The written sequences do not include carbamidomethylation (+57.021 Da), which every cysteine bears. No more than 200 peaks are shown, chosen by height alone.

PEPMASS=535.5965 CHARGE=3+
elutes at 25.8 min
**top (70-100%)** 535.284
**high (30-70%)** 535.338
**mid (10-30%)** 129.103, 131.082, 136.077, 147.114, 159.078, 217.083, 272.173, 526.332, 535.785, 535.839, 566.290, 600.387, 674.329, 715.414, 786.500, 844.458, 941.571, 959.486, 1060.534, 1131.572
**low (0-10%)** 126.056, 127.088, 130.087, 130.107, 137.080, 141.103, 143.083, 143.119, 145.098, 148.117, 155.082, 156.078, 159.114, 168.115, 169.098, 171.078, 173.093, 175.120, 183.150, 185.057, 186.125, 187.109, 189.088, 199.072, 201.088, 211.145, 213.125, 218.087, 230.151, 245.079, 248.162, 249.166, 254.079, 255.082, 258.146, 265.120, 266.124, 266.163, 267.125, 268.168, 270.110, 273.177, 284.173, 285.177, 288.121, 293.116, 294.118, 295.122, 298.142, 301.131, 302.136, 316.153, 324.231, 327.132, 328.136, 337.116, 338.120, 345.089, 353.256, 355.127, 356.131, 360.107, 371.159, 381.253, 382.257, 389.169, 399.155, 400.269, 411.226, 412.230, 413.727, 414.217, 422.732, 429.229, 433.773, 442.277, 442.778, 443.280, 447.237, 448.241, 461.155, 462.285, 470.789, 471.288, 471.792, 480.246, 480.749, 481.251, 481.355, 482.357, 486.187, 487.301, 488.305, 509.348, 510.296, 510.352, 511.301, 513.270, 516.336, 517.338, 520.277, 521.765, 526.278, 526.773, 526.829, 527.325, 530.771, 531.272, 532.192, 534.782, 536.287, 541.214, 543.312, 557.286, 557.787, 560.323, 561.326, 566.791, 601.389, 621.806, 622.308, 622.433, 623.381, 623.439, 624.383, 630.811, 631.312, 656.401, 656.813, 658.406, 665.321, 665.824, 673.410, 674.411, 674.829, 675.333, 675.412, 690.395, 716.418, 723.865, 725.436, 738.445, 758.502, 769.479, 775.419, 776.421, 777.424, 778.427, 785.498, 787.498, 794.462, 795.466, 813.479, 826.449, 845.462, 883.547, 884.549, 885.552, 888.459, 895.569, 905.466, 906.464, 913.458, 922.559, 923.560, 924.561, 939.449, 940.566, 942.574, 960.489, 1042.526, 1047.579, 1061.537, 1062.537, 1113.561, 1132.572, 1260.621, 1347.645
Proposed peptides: {"SAVSEATDEDLSKPR": 0.99}
Theoretical neutral mass: 1603.7689 Da; Mass error: -0.8 ppm; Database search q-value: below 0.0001; Protein match: Nuclear pore complex protein Nup98-Nup96 (LOC113508908, A0A7E5X573); Position in protein: 1362-1376; Species: Trichoplusia ni; Precursor neutral mass: 1603.768 Da; Residues the ladder does not order: S1-A2
Labelled peaks: y1 (175.120); y2 (272.173); y3 (400.269); y4 (487.301); y5 (600.387); y6 (715.414); y7 (844.458); y7^2 (422.732); y8 (959.486); y8^2 (480.246); y9 (1060.534); y9^2 (530.771); y10 (1131.572); y10^2 (566.290); y11 (1260.621); y11^2 (630.811); y12 (1347.645); y12^2 (674.329); y13^2 (723.865); b2 (159.078); b3 (258.146); y3-H2O (382.257); y7-H2O (826.449); y7-H2O^2 (413.727); y7-NH3^2 (414.217); y9-H2O (1042.526); y9-H2O^2 (521.765); y10-H2O (1113.561); y10-H2O^2 (557.286); y11-H2O^2 (621.806); y12-H2O^2 (665.321); a2 (131.082); a3 (230.151); internal-SEA-H2O (270.110); internal-SEA (288.121); internal-VSE-H2O (298.142); internal-EAT (302.136); internal-VSE (316.153); internal-DED (360.107); internal-SEAT (389.169); internal-TDED (461.155); y2 iso1 (273.177); y8^2 iso1 (480.749); y8^2 iso2 (481.251); y4 iso1 (488.305); y9^2 iso1 (531.272); y10-H2O^2 iso1 (557.787); y10^2 iso1 (566.791); y5 iso1 (601.389); y11-H2O^2 iso1 (622.308); y11^2 iso1 (631.312); y12-H2O^2 iso1 (665.824); y12^2 iso1 (674.829); y12^2 iso2 (675.333); y6 iso1 (716.418); y7 iso1 (845.462); y8 iso1 (960.489); y9 iso1 (1061.537); y9 iso2 (1062.537); y10 iso1 (1132.572)

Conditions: The sample under study is from Trichoplusia ni. Sample conditions: strain: High Five cells; material: purified recombinant human UBR4/KCMF1/CALM1 complex with copurified insect proteins; extract: HisTrap affinity and size-exclusion purification. Digestion enzyme: trypsin. How were the spectra acquired? On Orbitrap Exploris 480, using HCD.